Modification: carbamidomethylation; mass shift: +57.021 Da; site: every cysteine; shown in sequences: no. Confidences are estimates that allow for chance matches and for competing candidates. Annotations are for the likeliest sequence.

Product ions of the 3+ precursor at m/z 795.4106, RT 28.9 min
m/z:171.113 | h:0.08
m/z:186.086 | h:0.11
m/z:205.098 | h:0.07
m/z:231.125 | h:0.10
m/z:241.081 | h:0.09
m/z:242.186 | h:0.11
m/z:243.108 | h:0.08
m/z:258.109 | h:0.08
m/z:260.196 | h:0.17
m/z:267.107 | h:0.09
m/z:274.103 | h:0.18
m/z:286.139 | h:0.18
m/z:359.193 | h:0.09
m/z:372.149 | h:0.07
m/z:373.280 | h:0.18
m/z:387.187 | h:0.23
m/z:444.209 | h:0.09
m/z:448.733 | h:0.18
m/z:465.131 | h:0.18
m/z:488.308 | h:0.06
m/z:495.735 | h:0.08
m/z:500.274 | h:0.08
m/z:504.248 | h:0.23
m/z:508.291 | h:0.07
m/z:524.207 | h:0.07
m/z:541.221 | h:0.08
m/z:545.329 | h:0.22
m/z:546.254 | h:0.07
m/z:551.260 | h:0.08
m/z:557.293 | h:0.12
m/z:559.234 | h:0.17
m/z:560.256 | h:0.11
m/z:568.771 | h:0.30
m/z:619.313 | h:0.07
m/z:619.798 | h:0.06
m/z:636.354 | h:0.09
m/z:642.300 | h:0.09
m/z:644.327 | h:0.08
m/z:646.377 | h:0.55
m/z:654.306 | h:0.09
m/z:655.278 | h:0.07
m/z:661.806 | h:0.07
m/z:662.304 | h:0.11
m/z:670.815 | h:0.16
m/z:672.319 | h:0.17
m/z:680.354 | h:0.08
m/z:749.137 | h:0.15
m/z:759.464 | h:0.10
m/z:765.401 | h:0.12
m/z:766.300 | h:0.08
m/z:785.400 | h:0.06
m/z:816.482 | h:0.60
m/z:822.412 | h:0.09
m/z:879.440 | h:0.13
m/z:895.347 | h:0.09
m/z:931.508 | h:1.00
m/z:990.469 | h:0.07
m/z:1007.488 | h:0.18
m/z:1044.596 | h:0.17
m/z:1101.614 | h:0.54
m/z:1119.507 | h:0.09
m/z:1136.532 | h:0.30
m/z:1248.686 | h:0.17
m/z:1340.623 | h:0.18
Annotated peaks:
| m/z | ion |
|---|---|
| 260.196 | y2 |
| 373.280 | y3 |
| 488.308 | y4 |
| 545.329 | y5 |
| 646.377 | y6 |
| 759.464 | y7 |
| 816.482 | y8 |
| 931.508 | y9 |
| 1044.596 | y10 |
| 1101.614 | y11 |
| 1248.686 | y12 |
| 242.186 | b2 |
| 508.291 | b4 |
| 822.412 | b7 |
| 879.440 | b8 |
| 1007.488 | b9 |
| 504.248 | b9++ |
| 1136.532 | b10 |
| 568.771 | b10++ |
| 642.300 | b11++ |
| 1340.623 | b12 |
| 670.815 | b12++ |
| 680.354 | y13-H2O++ |
| 990.469 | b9-NH3 |
| 495.735 | b9-NH3++ |
| 1119.507 | b10-NH3 |
| 560.256 | b10-NH3++ |
| 661.806 | b12-H2O++ |
| 662.304 | b12-NH3++ |
| 171.113 | int. GI |
| 186.086 | int. GQ |
| 205.098 | int. FG |
| 243.108 | int. GGQ |
| 258.109 | int. EQ |
| 267.107 | int. HE |
| 274.103 | int. TGD |
| 286.139 | int. GID |
| 372.149 | int. QEGG |
| 387.187 | int. DGIT |
| 524.207 | int. HEQE |
Candidate peptides:
* IKHEQEGGQEFGIDGITGDIIK | very strong, 99%
Precursor mass error: +3.4 ppm
Matched intensity: 75%
Organism: Plasmodium falciparum
Measured neutral mass: 2383.210 Da
Residues the ladder does not order: I1-K2, H3-E4, Q5-G7, I21-K22

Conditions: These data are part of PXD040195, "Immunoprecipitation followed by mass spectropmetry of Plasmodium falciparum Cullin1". Taxonomy: Plasmodium falciparum 3D7. Conditions of this sample: material: parasite lysate (asexual erythrocytic stages); genotype: GFP-expressing control; treatment: GFP-Trap immunoprecipitation; time: asynchronous culture; medium: RPMI 1640-albumax with human erythrocytes; extract: GFP-Trap eluate, in-gel tryptic digest. Protease for the digest: trypsin. Data were collected with HCD fragmentation on Q Exactive HF.